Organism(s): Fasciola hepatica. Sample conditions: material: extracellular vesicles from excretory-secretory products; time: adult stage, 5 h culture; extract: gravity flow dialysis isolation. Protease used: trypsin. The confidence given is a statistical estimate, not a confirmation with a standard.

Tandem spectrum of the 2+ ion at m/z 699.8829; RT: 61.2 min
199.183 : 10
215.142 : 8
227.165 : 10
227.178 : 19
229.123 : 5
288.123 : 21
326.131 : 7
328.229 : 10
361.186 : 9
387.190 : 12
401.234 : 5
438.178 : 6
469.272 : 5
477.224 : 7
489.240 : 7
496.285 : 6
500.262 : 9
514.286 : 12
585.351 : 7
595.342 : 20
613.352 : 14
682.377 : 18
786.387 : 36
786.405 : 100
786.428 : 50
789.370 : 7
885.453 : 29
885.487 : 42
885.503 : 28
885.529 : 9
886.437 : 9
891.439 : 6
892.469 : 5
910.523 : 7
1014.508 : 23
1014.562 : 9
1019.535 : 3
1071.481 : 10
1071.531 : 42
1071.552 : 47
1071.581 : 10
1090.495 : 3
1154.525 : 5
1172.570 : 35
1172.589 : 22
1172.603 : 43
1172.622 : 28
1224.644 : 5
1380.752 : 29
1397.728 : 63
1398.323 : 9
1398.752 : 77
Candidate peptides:
1. LLTGEVSPIQGER - 99%
Error: -0.1 ppm | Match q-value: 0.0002 | From protein: ATP-binding cassette sub-family F member 1 (D915_006346, A0A2H1C710) | Location: 735-747 | Organism: Fasciola hepatica | Order taken from the database: S7-I9, G11-E12
Assignments:
  199.183 a2
  227.178 b2
  328.229 b3
  361.186 y3
  387.190 int. TGEV
  489.240 y4
  496.285 b5-H2O
  514.286 b5
  595.342 b6-H2O
  613.352 b6
  682.377 b7-H2O
  786.405 y7
  885.487 y8
  910.523 b9
  1014.508 y9
  1071.552 y10
  1172.589 y11
  1224.644 b12
  1398.752 parent